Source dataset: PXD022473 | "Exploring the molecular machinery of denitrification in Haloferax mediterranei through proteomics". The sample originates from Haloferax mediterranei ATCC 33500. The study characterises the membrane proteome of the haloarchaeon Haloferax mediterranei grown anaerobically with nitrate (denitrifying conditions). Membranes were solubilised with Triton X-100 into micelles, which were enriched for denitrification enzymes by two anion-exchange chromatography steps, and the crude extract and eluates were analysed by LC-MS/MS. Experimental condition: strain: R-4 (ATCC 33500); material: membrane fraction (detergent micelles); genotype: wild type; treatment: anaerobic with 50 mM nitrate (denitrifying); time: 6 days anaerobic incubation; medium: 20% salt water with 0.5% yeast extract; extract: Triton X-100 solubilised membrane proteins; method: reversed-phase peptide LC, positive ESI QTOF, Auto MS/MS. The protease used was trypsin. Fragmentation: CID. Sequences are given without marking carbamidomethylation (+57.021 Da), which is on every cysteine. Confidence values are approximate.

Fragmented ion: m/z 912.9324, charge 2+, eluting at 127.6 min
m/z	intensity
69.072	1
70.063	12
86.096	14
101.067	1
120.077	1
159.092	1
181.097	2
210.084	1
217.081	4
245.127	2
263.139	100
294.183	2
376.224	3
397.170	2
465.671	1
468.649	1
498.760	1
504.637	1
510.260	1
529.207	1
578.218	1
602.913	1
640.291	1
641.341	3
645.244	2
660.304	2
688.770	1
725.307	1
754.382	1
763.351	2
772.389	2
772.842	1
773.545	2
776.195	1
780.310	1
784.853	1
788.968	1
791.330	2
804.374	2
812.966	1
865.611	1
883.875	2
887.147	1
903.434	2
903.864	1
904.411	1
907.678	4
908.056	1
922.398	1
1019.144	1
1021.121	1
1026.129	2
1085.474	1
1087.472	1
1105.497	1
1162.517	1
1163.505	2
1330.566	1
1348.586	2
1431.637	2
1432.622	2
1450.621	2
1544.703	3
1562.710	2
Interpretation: SEPTLLMMDSGWTIPF
Confidence: 0.99
Elemental formula: C83H125N17O25S2
Calculated mass: 1823.8474 Da
Error: +1.6 ppm
Backbone bonds with an ion: 9 of 15
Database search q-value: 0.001
Neutral mass: 1823.850 Da
Specificity: one end was not made by the enzyme
Order not fixed by the main ion series: S1-E2, P3-L6, D9-S10, P15-F16
Ion assignments:
69.072	1	unassigned
70.063	12	Imm-P
86.096	14	Imm-L/I
101.067	1	unassigned
120.077	1	unassigned
159.092	1	Imm-W
181.097	2	unassigned
210.084	1	unassigned
217.081	4	b2
245.127	2	y2-H2O
263.139	100	y2
294.183	2	unassigned
376.224	3	y3
397.170	2	b4-H2O
465.671	1	unassigned
468.649	1	unassigned
498.760	1	unassigned
504.637	1	unassigned
510.260	1	b5-H2O
529.207	1	unassigned
578.218	1	unassigned
602.913	1	unassigned
640.291	1	unassigned
641.341	3	b6
645.244	2	unassigned
660.304	2	unassigned
688.770	1	unassigned
725.307	1	unassigned
754.382	1	b7-H2O
763.351	2	unassigned
772.389	2	b7
772.842	1	unassigned
773.545	2	unassigned
776.195	1	unassigned
780.310	1	unassigned
784.853	1	unassigned
788.968	1	unassigned
791.330	2	unassigned
804.374	2	unassigned
812.966	1	unassigned
865.611	1	unassigned
883.875	2	unassigned
887.147	1	unassigned
903.434	2	b8
903.864	1	unassigned
904.411	1	precursor-NH3++
907.678	4	unassigned
908.056	1	unassigned
922.398	1	unassigned
1019.144	1	unassigned
1021.121	1	unassigned
1026.129	2	unassigned
1085.474	1	unassigned
1087.472	1	b10-H2O
1105.497	1	b10
1162.517	1	b11
1163.505	2	unassigned
1330.566	1	b12-H2O
1348.586	2	b12
1431.637	2	b13-H2O
1432.622	2	unassigned
1450.621	2	unassigned
1544.703	3	b14-H2O
1562.710	2	b14